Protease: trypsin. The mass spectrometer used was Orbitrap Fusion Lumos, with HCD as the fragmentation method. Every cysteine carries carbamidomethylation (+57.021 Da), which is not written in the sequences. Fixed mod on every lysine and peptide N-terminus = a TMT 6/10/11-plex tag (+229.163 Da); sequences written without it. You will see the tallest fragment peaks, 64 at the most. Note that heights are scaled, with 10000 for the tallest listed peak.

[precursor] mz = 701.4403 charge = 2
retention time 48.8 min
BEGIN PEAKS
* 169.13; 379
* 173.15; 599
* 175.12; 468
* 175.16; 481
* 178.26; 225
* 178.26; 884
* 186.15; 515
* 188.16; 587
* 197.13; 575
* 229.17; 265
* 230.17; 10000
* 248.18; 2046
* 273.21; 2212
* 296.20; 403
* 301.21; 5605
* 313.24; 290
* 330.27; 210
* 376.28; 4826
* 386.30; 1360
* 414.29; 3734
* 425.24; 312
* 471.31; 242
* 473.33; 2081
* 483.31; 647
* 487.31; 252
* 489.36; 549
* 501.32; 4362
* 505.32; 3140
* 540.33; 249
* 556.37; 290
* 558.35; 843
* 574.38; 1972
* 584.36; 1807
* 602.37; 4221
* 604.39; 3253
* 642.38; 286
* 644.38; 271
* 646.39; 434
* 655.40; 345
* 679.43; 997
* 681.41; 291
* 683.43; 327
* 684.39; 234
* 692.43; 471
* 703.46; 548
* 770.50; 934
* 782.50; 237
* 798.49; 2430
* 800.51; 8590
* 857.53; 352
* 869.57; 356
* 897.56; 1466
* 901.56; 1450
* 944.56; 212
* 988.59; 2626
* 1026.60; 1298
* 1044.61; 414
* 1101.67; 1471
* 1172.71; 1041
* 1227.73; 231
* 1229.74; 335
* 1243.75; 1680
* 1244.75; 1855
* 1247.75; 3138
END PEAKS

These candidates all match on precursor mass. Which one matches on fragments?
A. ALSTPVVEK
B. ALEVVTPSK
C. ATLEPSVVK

ALSTPVVEK, choice A.

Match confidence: 0.99
Annotated peaks: y1+ +K = 376.28 | y2+ +E = 505.32 | y3+ +V = 604.39 | y4+ +V = 703.46 | y5+ +P = 800.51 | y6+ +T = 901.56 | y7+ +S = 988.59 | y8+ +L = 1101.67 | b1+ +A = 301.21 | b2+ +L = 414.29 | b3+ +S = 501.32 | b4+ +T = 602.37 | b6+ +PV = 798.49 | b7+ +V = 897.56 | b8+ +E = 1026.60 | y2-H2O+ = 487.31 | y5-H2O+ = 782.50 | b3-H2O+ = 483.31 | b4-H2O+ = 584.36 | b5-H2O+ = 681.41 | a1+ = 273.21 | a2+ = 386.30 | a3+ = 473.33 | a4+ = 574.38 | a6+ = 770.50 | a7+ = 869.57 | prec-H2O++ = 692.43 | internal-PV-CO = 169.13 | internal-PV = 197.13 | internal-PVV = 296.20 | internal-PVVE = 425.24 | whole tag = 230.17